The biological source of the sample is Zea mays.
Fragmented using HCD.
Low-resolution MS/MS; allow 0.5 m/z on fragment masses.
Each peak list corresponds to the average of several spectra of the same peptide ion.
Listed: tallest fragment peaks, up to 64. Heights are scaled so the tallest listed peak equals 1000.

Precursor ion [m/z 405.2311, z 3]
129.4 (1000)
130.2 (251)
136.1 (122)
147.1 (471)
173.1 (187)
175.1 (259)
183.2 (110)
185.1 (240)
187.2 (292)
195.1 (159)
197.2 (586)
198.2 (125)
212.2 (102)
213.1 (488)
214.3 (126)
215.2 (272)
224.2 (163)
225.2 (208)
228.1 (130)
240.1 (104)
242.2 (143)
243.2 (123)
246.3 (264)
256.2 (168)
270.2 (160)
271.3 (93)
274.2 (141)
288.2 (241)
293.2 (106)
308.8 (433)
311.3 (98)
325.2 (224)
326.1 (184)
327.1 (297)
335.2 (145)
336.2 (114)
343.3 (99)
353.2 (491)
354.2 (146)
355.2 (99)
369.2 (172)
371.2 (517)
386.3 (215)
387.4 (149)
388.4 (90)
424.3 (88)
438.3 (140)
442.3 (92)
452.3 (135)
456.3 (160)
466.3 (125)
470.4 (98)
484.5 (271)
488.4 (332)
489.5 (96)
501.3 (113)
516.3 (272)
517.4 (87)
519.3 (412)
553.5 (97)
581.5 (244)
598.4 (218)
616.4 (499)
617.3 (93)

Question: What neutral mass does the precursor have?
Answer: Using (m/z − 1.00728) × 3, the mass is 1212.671 Da.

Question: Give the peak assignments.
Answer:
147.1 y1 +K
246.3 y2 +V
519.3 y5 +DGT
616.4 y6 +P
308.8 y6++
242.2 b2 +KI
371.2 b3 +E
598.4 b5 +LN
386.3 y4-H2O
224.2 b2-H2O
225.2 b2-NH3
353.2 b3-H2O
466.3 b4-H2O
343.3 a3
617.3 y6 isotope

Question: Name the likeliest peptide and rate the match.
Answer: KIELNPDGTVK (prob. 99%)

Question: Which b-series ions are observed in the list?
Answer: b2, b3 and b5.

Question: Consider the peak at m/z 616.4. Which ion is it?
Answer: The signal at m/z 616.4 corresponds to y6, namely the last 6 residues (PDGTVK), charge 1+.

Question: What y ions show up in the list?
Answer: y1, y2, y5 and y6.

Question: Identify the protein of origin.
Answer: 15-cis-phytoene desaturase, chloroplastic/chromoplastic (PDS1, P49086), residues 336 to 346.